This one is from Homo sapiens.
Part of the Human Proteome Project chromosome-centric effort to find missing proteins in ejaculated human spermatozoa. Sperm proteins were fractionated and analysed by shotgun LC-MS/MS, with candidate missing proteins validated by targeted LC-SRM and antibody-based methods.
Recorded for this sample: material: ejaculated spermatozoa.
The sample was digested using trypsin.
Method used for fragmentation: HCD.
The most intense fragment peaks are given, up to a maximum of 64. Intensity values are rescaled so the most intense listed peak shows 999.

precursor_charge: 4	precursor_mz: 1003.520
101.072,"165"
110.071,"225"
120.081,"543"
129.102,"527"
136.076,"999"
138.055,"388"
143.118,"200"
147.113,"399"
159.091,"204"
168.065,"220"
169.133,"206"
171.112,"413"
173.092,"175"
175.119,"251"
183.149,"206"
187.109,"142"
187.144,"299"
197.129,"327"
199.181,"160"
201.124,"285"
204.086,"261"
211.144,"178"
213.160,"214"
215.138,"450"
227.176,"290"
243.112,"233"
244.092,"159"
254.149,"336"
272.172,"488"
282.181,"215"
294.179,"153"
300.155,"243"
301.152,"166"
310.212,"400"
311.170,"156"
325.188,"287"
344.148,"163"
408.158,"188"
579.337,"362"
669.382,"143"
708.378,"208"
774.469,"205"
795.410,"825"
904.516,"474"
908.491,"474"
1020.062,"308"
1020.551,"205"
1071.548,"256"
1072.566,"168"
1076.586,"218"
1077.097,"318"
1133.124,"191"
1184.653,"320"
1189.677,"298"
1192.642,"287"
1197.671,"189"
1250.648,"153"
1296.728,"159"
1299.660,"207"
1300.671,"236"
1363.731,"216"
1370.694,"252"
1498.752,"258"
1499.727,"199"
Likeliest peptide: VATAQDDVTGDGTTSN[+0.9840]VLIIGELLKQADLYISEGLHPR (confidence 75%); else VATAQ[+0.9840]DDVTGDGTTSNVLIIGELLKQADLYISEGLHPR (confidence 10%)
The peaks do not settle the modification site.
Taxon: Homo sapiens
Precursor neutral mass: 4010.051 Da
Ions assigned (first sequence): 175.119 is y1, 272.172 is y2, 579.337 is y5, 708.378 is y6, 795.410 is y7, 908.491 is y8, 1071.548 is y9, 1184.653 is y10, 1299.660 is y11, 1370.694 is y12, 1498.752 is y13, 1020.062 is y18++, 1076.586 is y19++, 1133.124 is y20++, 1189.677 is y21++, 1296.728 is y23++, 171.112 is b2, 254.149 is b3-H2O, 325.188 is b4-H2O, 143.118 is a2, 173.092 is AT internal, 199.181 is LI-CO internal, 201.124 is VT internal, 213.160 is VL internal, 227.176 is LI internal, 244.092 is QD internal, 300.155 is IGE internal, 301.152 is TAQ internal, 101.072 is Q immonium, 110.071 is H immonium, 136.076 is Y immonium, 1077.097 is y19++ M+1, 1300.671 is y11 M+1